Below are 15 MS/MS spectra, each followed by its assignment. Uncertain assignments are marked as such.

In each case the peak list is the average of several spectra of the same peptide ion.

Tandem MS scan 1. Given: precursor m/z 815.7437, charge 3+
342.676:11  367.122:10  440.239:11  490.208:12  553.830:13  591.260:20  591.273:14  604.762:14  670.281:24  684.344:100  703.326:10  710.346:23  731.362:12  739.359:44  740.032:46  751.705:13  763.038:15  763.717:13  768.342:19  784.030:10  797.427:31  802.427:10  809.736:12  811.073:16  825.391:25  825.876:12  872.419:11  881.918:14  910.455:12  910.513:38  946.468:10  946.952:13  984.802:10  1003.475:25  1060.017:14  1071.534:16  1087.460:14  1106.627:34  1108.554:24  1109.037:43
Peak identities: {"y5": 684.344, "y5^2": 342.676, "y6": 797.427, "y7": 910.513, "y9": 1106.627, "y15^2": 910.455, "y17^2": 1003.475, "y18^2": 1060.017, "y19^2": 1108.554, "y19^3": 739.359, "y20^3": 763.038, "b5": 440.239, "b12^2": 604.762, "b13^2": 670.281, "b15^2": 768.342, "b17-H2O^2": 872.419, "precursor-H2O^3": 809.736}
Ranked matches:
* GTAPLDAGC[Carbamidomethyl]HDIMPVLLPQFHR (90%)

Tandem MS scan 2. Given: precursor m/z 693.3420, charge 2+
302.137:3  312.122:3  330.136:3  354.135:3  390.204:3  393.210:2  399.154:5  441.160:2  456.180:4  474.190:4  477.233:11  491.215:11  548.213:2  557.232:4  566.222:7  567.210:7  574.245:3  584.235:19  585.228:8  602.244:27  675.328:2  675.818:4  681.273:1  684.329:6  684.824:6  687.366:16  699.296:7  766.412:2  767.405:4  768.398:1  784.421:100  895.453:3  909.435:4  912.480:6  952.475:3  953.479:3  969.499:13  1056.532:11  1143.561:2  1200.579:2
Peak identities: {"y3": 390.204, "y4": 477.233, "y6": 687.366, "y7": 784.421, "y8": 912.480, "y9": 969.499, "y10": 1056.532, "y11": 1143.561, "y12": 1200.579, "b5": 330.136, "b7": 474.190, "b8": 602.244, "b9": 699.296, "b11": 909.435, "y7-H2O": 766.412, "y8-NH3": 895.453, "y9-NH3": 952.475, "b5-H2O": 312.122, "b6-H2O": 399.154, "b7-H2O": 456.180, "b8-H2O": 584.235, "a5": 302.137, "a8": 574.245, "precursor-H2O^2": 684.329, "precursor-NH3^2": 684.824, "y9-NH3 M+1": 953.479}
Ranked matches:
* GGAGSSGQPPLSTNR (99%)

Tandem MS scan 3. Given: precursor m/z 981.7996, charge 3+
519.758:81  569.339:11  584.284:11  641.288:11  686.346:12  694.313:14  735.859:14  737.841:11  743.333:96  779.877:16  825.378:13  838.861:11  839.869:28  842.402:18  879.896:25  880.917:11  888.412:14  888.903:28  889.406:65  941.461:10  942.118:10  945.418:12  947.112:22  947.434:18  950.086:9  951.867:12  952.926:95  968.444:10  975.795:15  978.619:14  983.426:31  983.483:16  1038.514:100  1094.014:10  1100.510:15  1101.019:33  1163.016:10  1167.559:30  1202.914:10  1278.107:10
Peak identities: {"y6": 743.333, "y7": 842.402, "y8": 941.461, "y9": 1038.514, "y9^2": 519.758, "y10": 1167.559, "y10^2": 584.284, "y13^2": 735.859, "b15^2": 888.903, "b19^2": 1101.019, "y7-NH3": 825.378, "b15-H2O^2": 879.896, "precursor-H2O^3": 975.795}
Ranked matches:
* FNQPIFHC[Carbamidomethyl]NN[Deamidated]ISGFVEPVVPDNQNR (30%)
* FN[Deamidated]QPIFHC[Carbamidomethyl]NNISGFVEPVVPDNQNR (25%)
* FNQPIFHC[Carbamidomethyl]N[Deamidated]NISGFVEPVVPDNQNR (20%)
* FNQ[Deamidated]PIFHC[Carbamidomethyl]NNISGFVEPVVPDNQNR (10%)
The doubt is over which residue is modified.

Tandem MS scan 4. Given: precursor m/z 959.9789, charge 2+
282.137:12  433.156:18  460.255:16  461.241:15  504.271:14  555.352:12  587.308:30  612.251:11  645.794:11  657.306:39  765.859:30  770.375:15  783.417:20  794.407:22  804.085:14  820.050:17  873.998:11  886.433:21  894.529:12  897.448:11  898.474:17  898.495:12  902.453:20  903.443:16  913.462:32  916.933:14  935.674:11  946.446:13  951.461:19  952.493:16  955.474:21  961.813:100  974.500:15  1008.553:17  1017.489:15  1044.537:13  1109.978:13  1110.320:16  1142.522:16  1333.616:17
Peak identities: {"y4": 504.271, "y9": 946.446, "y10": 1017.489, "y17^2": 886.433, "b5": 587.308, "b8": 902.453, "b10": 1044.537, "b6-NH3": 657.306, "b9-H2O": 955.474, "precursor-NH3^2": 951.461, "b8 M+1": 903.443}
Ranked matches:
* FPTLQSDIAAAANDSLER (90%)

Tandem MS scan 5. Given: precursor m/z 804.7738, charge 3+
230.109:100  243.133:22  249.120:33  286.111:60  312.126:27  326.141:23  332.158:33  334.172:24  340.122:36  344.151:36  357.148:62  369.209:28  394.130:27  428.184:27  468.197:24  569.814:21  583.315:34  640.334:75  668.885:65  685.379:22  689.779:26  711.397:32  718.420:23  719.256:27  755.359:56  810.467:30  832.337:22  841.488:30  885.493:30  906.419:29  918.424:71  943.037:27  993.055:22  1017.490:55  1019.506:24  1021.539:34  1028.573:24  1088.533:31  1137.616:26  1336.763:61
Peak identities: {"y6": 685.379, "y8": 885.493, "y13": 1336.763, "y13^2": 668.885, "y14^2": 718.420, "y16^2": 841.488, "y19^2": 993.055, "y20^2": 1028.573, "b3": 286.111, "b4": 357.148, "b5": 428.184, "b4-NH3": 340.122}
Ranked matches:
* GNNAATTTFVVPAVALSLGKPMPR (90%)

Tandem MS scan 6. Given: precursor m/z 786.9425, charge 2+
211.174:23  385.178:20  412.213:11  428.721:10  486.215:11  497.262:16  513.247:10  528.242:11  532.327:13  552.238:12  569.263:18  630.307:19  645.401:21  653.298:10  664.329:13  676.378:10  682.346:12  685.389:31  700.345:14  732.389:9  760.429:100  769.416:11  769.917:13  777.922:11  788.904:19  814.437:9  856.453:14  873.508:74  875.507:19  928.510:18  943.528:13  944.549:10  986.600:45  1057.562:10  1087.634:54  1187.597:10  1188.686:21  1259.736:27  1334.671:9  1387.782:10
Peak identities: {"y4": 532.327, "y5": 645.401, "y6": 760.429, "y7": 873.508, "y8": 986.600, "y9": 1087.634, "y10": 1188.686, "y11": 1259.736, "y12": 1387.782, "b4": 385.178, "b5": 486.215, "b7": 700.345, "y12-H2O^2": 685.389, "b6-H2O": 569.263, "b7-H2O": 682.346, "precursor-H2O^2": 777.922}
Ranked matches:
* GQQATTLLDLMIIR (99%)

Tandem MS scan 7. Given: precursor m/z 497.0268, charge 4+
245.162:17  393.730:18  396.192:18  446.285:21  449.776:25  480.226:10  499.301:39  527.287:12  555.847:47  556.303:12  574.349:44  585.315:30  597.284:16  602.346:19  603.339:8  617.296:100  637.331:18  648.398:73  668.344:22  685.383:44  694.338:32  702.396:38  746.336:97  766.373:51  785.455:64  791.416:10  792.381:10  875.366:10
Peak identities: {"y5": 648.398, "y6": 785.455, "y7^2": 449.776, "y8^2": 499.301, "y9^2": 555.847, "b5": 617.296, "b6": 746.336, "internal LHYL": 527.287}
Ranked matches:
* FRPTDEELVLHYLKPK (90%)

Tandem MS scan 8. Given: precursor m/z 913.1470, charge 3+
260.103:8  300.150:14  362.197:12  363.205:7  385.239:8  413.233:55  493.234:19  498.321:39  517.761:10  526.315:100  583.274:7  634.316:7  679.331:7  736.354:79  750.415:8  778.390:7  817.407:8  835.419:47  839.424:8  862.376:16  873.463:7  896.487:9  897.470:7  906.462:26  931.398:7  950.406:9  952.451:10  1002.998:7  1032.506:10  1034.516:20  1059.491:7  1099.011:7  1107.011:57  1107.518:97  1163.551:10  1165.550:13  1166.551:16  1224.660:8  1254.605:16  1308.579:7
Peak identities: {"y3": 362.197, "y4": 493.234, "y6": 679.331, "y7": 736.354, "y8": 835.419, "y9": 906.462, "y10": 1034.516, "y10^2": 517.761, "y11": 1165.550, "y11^2": 583.274, "b3": 300.150, "b4": 413.233, "b5": 526.315, "y8-H2O": 817.407, "a4": 385.239, "a5": 498.321, "internal MQ": 260.103, "y11 M+1": 1166.551}
Ranked matches:
* GLELIPSKNFTSVSVMQAVGSVMTNK (90%)

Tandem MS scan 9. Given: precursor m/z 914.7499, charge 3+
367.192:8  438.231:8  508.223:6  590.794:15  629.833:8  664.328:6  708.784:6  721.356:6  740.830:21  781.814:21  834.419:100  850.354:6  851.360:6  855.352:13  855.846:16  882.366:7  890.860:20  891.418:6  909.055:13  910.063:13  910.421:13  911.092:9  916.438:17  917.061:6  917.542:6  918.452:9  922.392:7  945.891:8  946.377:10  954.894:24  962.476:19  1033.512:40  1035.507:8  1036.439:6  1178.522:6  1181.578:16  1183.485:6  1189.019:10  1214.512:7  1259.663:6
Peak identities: {"y3": 367.192, "y4": 438.231, "y8": 834.419, "y9": 962.476, "y10": 1033.512, "y11^2": 590.794, "y12^2": 664.328, "y13^2": 721.356, "y21^2": 1178.522, "b11": 1214.512, "b14^2": 781.814, "b15^2": 855.352, "b16^2": 890.860, "b17^2": 954.894, "b16-NH3^2": 882.366, "b17-H2O^2": 945.891, "b17-NH3^2": 946.377, "precursor-NH3^3": 909.055, "b15^2 M+1": 855.846}
Ranked matches:
* GETVSN[Deamidated]HDELMSNFFAQPDALAYGK (75%)
* GETVSNHDELMSN[Deamidated]FFAQPDALAYGK (15%)
The doubt is over which residue is modified.

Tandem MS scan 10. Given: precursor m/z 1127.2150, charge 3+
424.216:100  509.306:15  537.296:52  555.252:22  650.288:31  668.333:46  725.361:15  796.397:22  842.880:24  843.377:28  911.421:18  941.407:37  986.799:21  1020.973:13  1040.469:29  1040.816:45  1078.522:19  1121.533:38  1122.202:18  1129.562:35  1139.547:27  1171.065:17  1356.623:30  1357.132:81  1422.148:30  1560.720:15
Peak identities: {"y6": 650.288, "y8": 941.407, "y9": 1040.469, "y15^2": 842.880, "y18^2": 1020.973, "y25^2": 1356.623, "y26^2": 1422.148, "b3": 424.216, "b4": 537.296, "b5": 668.333, "b6": 725.361, "b7": 796.397, "b8": 911.421, "b10": 1139.547, "b24-NH3^2": 1357.132, "a4": 509.306, "precursor-NH3^3": 1121.533, "y15^2 M+1": 843.377}
Ranked matches:
* FLYLMGADDISLDKLPDDAFVVYQGHHGDK (90%)

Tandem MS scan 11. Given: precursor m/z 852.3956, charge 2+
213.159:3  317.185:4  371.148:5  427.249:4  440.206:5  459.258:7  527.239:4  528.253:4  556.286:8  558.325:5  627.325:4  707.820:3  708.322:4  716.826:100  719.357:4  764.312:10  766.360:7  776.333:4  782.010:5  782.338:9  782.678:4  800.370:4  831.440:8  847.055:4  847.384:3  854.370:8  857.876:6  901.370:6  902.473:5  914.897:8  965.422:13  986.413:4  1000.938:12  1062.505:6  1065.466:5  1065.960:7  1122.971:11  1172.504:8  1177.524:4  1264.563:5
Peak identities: {"y3": 317.185, "y5": 459.258, "y6": 558.325, "y8": 831.440, "y9": 902.473, "y10": 1062.505, "y11": 1177.524, "y12": 1264.563, "y14^2": 716.826, "y15^2": 766.360, "b5": 440.206, "b6": 527.239, "b10": 986.413, "y14-H2O^2": 707.820, "y14-NH3^2": 708.322, "internal PASD": 371.148}
Ranked matches:
* GDVPASDC[Carbamidomethyl]ALC[Carbamidomethyl]VAAAAR (99%)

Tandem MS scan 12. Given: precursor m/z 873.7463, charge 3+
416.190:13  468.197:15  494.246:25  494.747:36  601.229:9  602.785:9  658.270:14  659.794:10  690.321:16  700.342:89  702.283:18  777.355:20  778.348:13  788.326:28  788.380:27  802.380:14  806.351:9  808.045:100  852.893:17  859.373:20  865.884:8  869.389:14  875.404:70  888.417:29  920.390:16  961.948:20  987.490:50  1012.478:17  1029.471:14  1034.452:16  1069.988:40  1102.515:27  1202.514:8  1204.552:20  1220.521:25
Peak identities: {"y6": 690.321, "y7": 777.355, "y9": 987.490, "y9^2": 494.246, "y10": 1102.515, "y13^2": 700.342, "b4": 416.190, "b10": 1034.452, "b12": 1220.521, "b7-NH3": 788.326, "b8-NH3": 859.373, "b12-H2O": 1202.514, "y7 M+1": 778.348}
Ranked matches:
* GNMLFNQASAGEPVTDPISGEEVEK (90%)

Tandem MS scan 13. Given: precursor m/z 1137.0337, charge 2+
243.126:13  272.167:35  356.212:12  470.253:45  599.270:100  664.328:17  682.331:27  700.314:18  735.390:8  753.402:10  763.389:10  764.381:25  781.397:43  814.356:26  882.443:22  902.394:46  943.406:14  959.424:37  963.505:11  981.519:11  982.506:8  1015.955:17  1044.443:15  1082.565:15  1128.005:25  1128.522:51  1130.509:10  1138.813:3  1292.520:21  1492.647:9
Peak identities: {"y2": 272.167, "y5": 599.270, "y6": 700.314, "y7": 814.356, "y8": 943.406, "y9": 1044.443, "y11": 1292.520, "y13": 1492.647, "y16^2": 902.394, "y17^2": 959.424, "y18^2": 1015.955, "b3": 356.212, "b4": 470.253, "b6": 682.331, "b7": 781.397, "b8": 882.443, "b9": 981.519, "b10": 1082.565, "b7-H2O": 763.389, "b9-H2O": 963.505, "a7": 753.402, "precursor-H2O^2": 1128.005, "precursor-H2O^2 M+1": 1128.522}
Ranked matches:
* ELINPDVTVTM[Oxidation]TENTPDDPR (99%)

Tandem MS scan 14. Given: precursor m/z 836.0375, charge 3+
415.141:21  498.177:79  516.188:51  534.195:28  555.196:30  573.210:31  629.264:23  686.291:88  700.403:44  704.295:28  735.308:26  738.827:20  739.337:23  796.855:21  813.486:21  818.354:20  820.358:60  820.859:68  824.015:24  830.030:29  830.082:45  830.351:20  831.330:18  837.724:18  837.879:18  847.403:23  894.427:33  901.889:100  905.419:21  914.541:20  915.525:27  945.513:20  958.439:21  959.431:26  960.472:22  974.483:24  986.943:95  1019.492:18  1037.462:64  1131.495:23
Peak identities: {"y12^2": 738.827, "y13^2": 820.358, "y14^2": 901.889, "y15^2": 958.439, "y16^2": 986.943, "y17^2": 1037.462, "y19^2": 1131.495, "b5": 534.195, "b7": 704.295, "b4-H2O": 415.141, "b5-H2O": 516.188, "b6-H2O": 573.210, "b7-H2O": 686.291, "precursor-H2O^3": 830.030, "precursor-NH3^3": 830.351, "y12^2 M+1": 739.337, "y13^2 M+1": 820.859}
Ranked matches:
* EDSTTGLYYDC[Carbamidomethyl]SAHFLWVGER (90%)

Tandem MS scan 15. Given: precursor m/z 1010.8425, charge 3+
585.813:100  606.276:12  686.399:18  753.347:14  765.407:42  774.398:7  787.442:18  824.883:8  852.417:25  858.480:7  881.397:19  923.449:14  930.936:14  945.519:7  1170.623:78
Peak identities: {"y6": 686.399, "y7": 787.442, "y8": 858.480, "y9": 945.519, "y11": 1170.623, "y11^2": 585.813, "b6": 606.276, "b7": 753.347, "b8": 852.417, "b9": 923.449}
Ranked matches:
* FGQSSVFVASTLMEYGGVPQSATPESLLK (90%)

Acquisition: The origin of the sample is Zea mays. Peptides were fragmented with CID.